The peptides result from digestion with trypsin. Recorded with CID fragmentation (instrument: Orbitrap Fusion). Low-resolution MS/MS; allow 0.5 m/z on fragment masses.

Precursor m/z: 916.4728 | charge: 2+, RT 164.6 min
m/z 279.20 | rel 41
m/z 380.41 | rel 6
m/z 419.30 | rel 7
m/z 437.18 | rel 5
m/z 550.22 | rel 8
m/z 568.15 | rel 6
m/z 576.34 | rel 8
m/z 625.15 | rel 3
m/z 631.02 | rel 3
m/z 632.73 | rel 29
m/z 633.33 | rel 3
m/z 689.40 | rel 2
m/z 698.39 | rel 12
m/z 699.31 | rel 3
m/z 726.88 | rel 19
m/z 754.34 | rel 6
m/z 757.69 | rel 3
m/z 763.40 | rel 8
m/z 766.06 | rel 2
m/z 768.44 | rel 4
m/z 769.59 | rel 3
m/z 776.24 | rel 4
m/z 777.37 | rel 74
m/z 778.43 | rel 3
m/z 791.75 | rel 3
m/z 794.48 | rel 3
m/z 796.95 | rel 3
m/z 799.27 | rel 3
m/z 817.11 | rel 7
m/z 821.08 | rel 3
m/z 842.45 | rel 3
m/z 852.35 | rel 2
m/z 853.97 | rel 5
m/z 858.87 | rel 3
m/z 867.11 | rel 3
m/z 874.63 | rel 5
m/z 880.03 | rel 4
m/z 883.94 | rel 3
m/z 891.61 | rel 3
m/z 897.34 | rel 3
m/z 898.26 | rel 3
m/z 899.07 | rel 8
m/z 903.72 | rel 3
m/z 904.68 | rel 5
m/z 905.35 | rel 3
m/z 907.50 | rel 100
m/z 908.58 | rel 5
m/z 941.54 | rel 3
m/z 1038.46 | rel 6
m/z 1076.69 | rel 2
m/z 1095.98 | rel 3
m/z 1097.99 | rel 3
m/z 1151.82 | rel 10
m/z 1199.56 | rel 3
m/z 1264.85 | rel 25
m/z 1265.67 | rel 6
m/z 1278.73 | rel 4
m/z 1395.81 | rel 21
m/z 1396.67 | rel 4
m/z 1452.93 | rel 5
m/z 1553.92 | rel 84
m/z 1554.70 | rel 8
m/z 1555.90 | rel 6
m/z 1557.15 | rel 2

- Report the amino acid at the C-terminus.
  Tyrosine (Y)

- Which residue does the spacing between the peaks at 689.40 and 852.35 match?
  The gap equals 162.95 and corresponds to tyrosine (Y), which has a residue mass of 163.06.

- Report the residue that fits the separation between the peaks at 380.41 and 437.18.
  The difference is 56.77, which corresponds to glycine (G), residue mass 57.02.

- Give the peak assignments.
  y2: 279.20
y3: 380.41
y4: 437.18
y5: 568.15
y7: 794.48
b5: 689.40
b6: 852.35
b8: 1038.46
b9: 1151.82
b10: 1264.85
b11: 1395.81
b12: 1452.93
b13: 1553.92
y4-H2O: 419.30
y5-H2O: 550.22
y8-H2O: 891.61
parent-H2O++: 907.50
b10 M+1: 1265.67
b11 M+1: 1396.67

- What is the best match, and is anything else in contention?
  - [TMT6plex]-ATVTSYADLLMGTPY: 99%

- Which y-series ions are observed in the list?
  y2, y3, y4, y5 and y7.